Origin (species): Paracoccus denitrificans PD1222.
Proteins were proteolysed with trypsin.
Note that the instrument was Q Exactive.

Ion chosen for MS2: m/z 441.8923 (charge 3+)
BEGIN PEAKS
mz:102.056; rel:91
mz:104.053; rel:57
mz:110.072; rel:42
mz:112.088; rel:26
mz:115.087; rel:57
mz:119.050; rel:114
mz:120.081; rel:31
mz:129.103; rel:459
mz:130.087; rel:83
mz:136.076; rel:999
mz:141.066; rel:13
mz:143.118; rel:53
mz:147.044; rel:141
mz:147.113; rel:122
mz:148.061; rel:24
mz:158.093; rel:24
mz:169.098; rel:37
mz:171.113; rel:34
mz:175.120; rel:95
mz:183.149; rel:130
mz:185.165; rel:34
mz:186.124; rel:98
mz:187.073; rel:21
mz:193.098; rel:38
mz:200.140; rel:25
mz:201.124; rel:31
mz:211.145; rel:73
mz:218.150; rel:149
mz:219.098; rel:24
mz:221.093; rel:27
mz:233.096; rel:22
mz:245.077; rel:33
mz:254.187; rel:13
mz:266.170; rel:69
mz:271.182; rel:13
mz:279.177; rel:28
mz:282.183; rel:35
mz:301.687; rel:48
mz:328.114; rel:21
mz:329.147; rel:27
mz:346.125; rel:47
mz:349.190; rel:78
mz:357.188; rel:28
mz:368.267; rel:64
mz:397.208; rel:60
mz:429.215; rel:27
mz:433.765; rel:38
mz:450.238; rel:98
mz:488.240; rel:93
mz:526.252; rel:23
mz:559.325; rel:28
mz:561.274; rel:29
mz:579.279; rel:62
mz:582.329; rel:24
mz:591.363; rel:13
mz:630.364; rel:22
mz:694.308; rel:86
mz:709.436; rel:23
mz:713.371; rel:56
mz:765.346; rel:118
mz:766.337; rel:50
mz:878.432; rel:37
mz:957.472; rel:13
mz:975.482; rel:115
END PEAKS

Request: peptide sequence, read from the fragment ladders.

Neutral precursor mass: 1322.655 Da, from m/z 441.8923 at charge 3+.

y fragments, read from the C-terminus, starting with one water and one proton (19.018):
y1 147.113: +128.095 = K
y2 218.150: +71.037 = A
y4 450.238: +232.088 = a gap that may be M + T (this step gives no order)
y5 579.279: +129.041 = E
y6 694.308: +115.029 = D
y7 765.346: +71.038 = A
y8 878.432: +113.086 = L/I
Gap from the last y ion to MH+: 445.23 = an open gap

The b ions, taken from the N-terminus, build up from a proton (1.007):
b2 221.093: +220.086 = a gap that may be G + Y (this step gives no order)
b3 349.190: +128.097 = K
b5 559.325: +210.135 = a gap that may be L/I + P (this step gives no order)
b6 630.364: +71.039 = A
b(n) 975.482: +345.118 = an open gap
From the end of the b ladder to the whole peptide (MH+, less water): 330.17 = an open gap

Between the cleavages of b 349.190 and y 878.432, by the precursor mass: 97.05 = P
Between the cleavages of b 975.482 and y 450.238, by the precursor mass: 101.05 = T
Between the cleavages of b 975.482 and y 218.150, by the precursor mass: 131.04 = M

Result: <gap 220.086>KPLADETMAK, incomplete where a mass is shown. L = Leu or Ile.

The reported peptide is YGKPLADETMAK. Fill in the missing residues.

YG accounts for the 220.086 gap (calc. 220.085).
Its calculated mass is 1322.654 Da, and the precursor gives 1322.655.

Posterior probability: 0.99
What each peak is:
  147.113 y1
  218.150 y2
  450.238 y4
  579.279 y5
  694.308 y6
  765.346 y7
  878.432 y8
  221.093 b2
  349.190 b3
  559.325 b5
  630.364 b6
  975.482 b9
  488.240 b9²⁺
  129.103 y1-H2O
  130.087 y1-NH3
  200.140 y2-H2O
  201.124 y2-NH3
  561.274 y5-H2O
  429.215 b4-NH3
  957.472 b9-H2O
  193.098 a2
  183.149 int. PL-CO
  186.124 int. GK
  187.073 int. AD
  211.145 int. PL
  233.096 int. TM
  245.077 int. DE
  282.183 int. PLA
  328.114 int. DET-H2O
  346.125 int. DET
  397.208 int. PLAD
  526.252 int. PLADE
  102.056 immonium E
  104.053 immonium M
  136.076 immonium Y